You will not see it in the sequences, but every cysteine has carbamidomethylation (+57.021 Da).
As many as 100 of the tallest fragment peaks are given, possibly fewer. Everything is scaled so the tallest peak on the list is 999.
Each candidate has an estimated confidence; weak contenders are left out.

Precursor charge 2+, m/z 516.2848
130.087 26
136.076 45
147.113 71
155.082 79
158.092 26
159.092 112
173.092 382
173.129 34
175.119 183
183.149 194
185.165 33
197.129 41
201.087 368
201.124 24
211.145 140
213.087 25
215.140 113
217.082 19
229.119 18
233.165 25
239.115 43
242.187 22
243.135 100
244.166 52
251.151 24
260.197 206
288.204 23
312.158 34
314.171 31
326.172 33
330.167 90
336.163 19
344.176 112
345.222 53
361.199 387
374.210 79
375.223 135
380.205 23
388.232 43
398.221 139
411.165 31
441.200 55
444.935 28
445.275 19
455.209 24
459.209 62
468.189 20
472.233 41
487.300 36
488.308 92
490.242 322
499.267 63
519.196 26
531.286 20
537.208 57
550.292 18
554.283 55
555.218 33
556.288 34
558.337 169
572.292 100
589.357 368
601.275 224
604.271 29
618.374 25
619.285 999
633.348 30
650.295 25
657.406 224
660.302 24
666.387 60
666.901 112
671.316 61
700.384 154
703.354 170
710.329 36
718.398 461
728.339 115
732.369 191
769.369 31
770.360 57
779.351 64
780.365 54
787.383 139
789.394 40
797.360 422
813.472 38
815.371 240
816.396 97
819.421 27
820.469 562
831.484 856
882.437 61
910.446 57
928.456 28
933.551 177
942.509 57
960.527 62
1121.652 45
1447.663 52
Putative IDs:
1) AELETLDLK, 99%
Modified residues: none
Share of listed intensity explained: 31%
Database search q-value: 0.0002
From protein: Uncharacterized protein (g.46429, A0A1B6GD24)
Precursor neutral mass: 1030.555 Da
Residues the ladder does not order: none
Fragment assignments:
* 130.087 = y1-NH3
* 147.113 = y1
* 173.092 = a2
* 201.087 = b2
* 242.187 = y2-H2O
* 260.197 = y2
* 312.158 = TLD-H2O internal
* 314.171 = b3
* 330.167 = TLD internal
* 375.223 = y3
* 459.209 = ETLD internal
* 488.308 = y4
* 589.357 = y5
* 700.384 = y6-H2O
* 718.398 = y6
* 813.472 = y7-H2O
* 831.484 = y7
* 942.509 = y8-H2O
* 960.527 = y8

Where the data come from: Sample conditions: organism: Cuerna striata; material: spermatostyles (pooled from several males); extract: SDS-PAGE gel slice, in-gel tryptic digest; fraction: gel slice 3. Enzymatic digestion was performed using trypsin. Acquisition instrument: Orbitrap Fusion Lumos.